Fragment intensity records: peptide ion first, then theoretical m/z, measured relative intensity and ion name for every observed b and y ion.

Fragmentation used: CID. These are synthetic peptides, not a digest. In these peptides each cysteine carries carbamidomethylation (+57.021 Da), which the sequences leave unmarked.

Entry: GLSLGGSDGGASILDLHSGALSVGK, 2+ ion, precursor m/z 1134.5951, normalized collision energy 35
968.552	10000 = y10
1581.859	8457 = y17
1196.663	6104 = y12
1083.579	5688 = y11
1396.779	5562 = y14
855.468	4314 = y9
1300.638	3987 = b15
1550.781	3894 = b17
1049.542	3569 = y23 2+
1878.956	2981 = b21
718.409	2527 = y8
920.974	2334 = y20 2+
1765.871	2235 = b20
1309.747	2217 = y13
949.484	2120 = y21 2+
1637.813	1818 = b18
1524.838	1663 = y16
1072.527	1646 = b13
1006.026	1519 = y22 2+
791.433	1295 = y17 2+
631.377	1254 = y7
1897.961	1141 = y21
1696.886	1100 = y18
1965.988	977 = b22
503.319	972 = y5
1467.817	920 = y15
687.331	790 = b8
574.356	774 = y6
872.411	657 = b11
390.235	654 = y4
1694.834	631 = b19
1840.940	511 = y20
698.893	357 = y14 2+
819.410	337 = b18 2+
983.497	316 = b22 2+
892.463	301 = y19 2+
959.443	261 = b12
762.923	253 = y16 2+
428.250	252 = b5
1413.722	250 = b16
1106.084	144 = y24 2+
734.412	141 = y15 2+
883.439	127 = b20 2+
1033.032	123 = b23 2+
572.304	117 = b7

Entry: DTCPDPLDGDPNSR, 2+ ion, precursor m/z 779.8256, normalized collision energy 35
671.788	10000 = y12 2+
1182.539	9604 = y11
970.459	4690 = y9
473.247	4329 = y4
1183.457	3669 = b11
591.773	3088 = y11 2+
1086.404	2952 = b10
645.295	2810 = y6
760.322	2275 = y7
971.378	1997 = b9
914.356	1937 = b8
377.113	1726 = b3
799.329	1296 = b7
589.192	1247 = b5
474.165	747 = b4
722.312	438 = y13 2+
1085.486	432 = y10
588.274	429 = y5
485.733	319 = y9 2+
873.406	228 = y8
1384.532	158 = b13
1297.500	143 = b12
1342.569	105 = y12
262.151	101 = y2
543.247	95 = y10 2+
686.245	44 = b6
376.194	28 = y3

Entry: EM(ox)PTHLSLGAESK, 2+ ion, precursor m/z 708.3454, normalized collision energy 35
1139.605	10000 = y11
691.362	4260 = y7
570.306	4155 = y11 2+
643.824	3157 = y12 2+
804.446	3081 = y8
941.505	2051 = y9
491.246	1643 = y5
1182.546	1385 = b11
612.245	1190 = b5
234.145	1068 = y2
604.330	1009 = y6
925.445	885 = b8
277.085	861 = b2
471.256	848 = y9 2+
725.329	836 = b6
1269.578	604 = b12
1053.503	457 = b10
363.168	423 = b6 2+
363.187	423 = y3
434.225	330 = y4
527.255	282 = b10 2+
1042.553	279 = y10
812.361	237 = b7
475.186	235 = b4
591.777	210 = b11 2+
635.293	188 = b12 2+
982.466	142 = b9
521.780	102 = y10 2+
346.185	89 = y7 2+
463.226	43 = b8 2+
374.138	30 = b3

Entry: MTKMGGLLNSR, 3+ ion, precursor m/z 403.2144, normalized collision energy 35
538.798	10000 = y10 2+
376.194	4688 = y3
488.274	4224 = y9 2+
489.278	3225 = y4
262.151	1476 = y2
719.358	1437 = b7
245.143	1422 = y4 2+
492.231	1041 = b4
233.095	952 = b2
360.183	941 = b7 2+
473.746	867 = b9 2+
416.725	839 = b8 2+
606.274	273 = b6
847.445	234 = y8
361.190	229 = b3
175.119	212 = y1
301.685	176 = y5 2+
424.226	130 = y8 2+
716.405	129 = y7
832.442	119 = b8
659.383	117 = y6
188.601	108 = y3 2+
330.195	101 = y6 2+
602.362	86 = y5
517.262	76 = b10 2+
246.619	75 = b4 2+
275.130	71 = b5 2+
303.641	50 = b6 2+
131.579	44 = y2 2+
181.099	15 = b3 2+
1076.588	2 = y10
946.485	1 = b9

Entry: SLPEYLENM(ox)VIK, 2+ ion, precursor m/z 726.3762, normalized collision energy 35
626.318	10000 = y10 2+
1305.640	652 = b11
749.386	464 = y6
862.470	352 = y7
1025.534	320 = y8
620.344	299 = y5
1251.629	281 = y10
703.366	234 = b6
832.409	172 = b7
1192.555	171 = b10
590.282	141 = b5
1093.487	99 = b9
506.301	92 = y4
260.197	58 = y2
359.265	58 = y3
1154.576	52 = y9
946.452	51 = b8
682.860	51 = y11 2+
427.219	45 = b4
513.270	5 = y8 2+
298.176	4 = b3

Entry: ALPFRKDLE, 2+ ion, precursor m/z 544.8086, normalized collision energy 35
452.748	10000 = y7 2+
904.489	5371 = y7
471.282	4763 = b8 2+
828.473	3418 = b7
941.557	3154 = b8
713.446	1884 = b6
261.145	1661 = y2
414.740	1534 = b7 2+
807.436	1296 = y6
185.128	873 = b2
282.181	818 = b3
585.351	814 = b5
376.171	486 = y3
504.266	154 = y4
509.290	148 = y8 2+
404.222	146 = y6 2+
357.227	115 = b6 2+
429.250	113 = b4
660.367	53 = y5
293.179	10 = b5 2+
1017.573	2 = y8
148.060	1 = y1

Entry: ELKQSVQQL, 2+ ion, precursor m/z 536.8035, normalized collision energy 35
471.256	10000 = b8 2+
472.282	4543 = y8 2+
388.219	3240 = y3
260.160	1935 = y2
250.147	1902 = b4 2+
685.388	1709 = b6
371.229	1387 = b3
243.134	1310 = b2
813.446	1302 = b7
415.740	1271 = y7 2+
702.378	1061 = y6
830.473	971 = y7
487.287	864 = y4
499.287	778 = b4
407.227	559 = b7 2+
941.505	478 = b8
574.320	434 = y5
586.320	188 = b5
343.198	143 = b6 2+
943.557	92 = y8

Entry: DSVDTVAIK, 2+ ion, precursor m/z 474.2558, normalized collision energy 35
646.377	10000 = y6
745.445	5151 = y7
203.066	1699 = b2
531.350	1263 = y5
373.226	1163 = y7 2+
801.399	1078 = b8
331.234	994 = y3
417.162	780 = b4
302.135	759 = b3
430.302	608 = y4
260.197	504 = y2
147.113	495 = y1
688.315	342 = b7
617.278	260 = b6
518.209	219 = b5
266.179	55 = y5 2+
832.477	19 = y8
323.692	13 = y6 2+